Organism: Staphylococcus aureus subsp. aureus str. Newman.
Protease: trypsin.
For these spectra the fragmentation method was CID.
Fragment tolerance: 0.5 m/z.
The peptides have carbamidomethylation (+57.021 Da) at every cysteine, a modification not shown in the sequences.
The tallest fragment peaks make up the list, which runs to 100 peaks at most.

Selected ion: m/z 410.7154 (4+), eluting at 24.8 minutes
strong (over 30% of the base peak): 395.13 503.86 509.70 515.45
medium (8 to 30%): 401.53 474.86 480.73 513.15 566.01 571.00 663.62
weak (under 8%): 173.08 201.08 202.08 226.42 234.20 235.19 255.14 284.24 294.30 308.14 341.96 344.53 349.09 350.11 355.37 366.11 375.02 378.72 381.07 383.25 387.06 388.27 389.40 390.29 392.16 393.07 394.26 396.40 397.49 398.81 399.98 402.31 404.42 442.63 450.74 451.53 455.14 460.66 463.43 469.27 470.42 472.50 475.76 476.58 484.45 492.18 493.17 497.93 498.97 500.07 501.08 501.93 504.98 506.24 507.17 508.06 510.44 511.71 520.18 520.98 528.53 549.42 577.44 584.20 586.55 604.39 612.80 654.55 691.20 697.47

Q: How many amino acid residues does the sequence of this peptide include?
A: It has 14 residues.

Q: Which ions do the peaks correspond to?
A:
469.27 → y4
612.80 → y10^2
663.62 → y11^2 +T
480.73 → y12^3 +N
509.70 → y13^3 +S
201.08 → b2 +IS
173.08 → a2
470.42 → y4 isotope

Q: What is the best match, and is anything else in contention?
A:
#1 ISNTERLELDNAHK: secure, 99%

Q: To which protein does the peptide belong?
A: ABC transporter ATP-binding protein (NWMN_0613, A0A0H3KEV4), residues 210 to 223.

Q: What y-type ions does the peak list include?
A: y4, y10, y11, y12 and y13.

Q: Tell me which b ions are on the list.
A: b2.

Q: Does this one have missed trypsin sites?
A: 1, after R6.